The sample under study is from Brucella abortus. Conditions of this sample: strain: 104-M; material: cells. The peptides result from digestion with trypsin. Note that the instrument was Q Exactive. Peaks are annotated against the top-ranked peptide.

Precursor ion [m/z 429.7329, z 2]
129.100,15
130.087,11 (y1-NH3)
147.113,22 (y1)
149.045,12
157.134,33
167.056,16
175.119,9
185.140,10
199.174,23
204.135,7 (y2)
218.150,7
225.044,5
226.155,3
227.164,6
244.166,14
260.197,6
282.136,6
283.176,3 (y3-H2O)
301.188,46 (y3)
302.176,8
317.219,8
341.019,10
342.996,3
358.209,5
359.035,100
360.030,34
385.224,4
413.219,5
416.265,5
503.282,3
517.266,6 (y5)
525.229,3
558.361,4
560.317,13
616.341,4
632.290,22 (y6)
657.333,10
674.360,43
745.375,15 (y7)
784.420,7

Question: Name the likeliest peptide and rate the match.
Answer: ILDSEPGK (confident)

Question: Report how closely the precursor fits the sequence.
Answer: Theoretical m/z 429.7320; mass error +2.1 ppm.

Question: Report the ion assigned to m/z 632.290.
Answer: Ion: y6. m/z: 632.290. Corresponds to the last 6 residues (DSEPGK), charge 1+.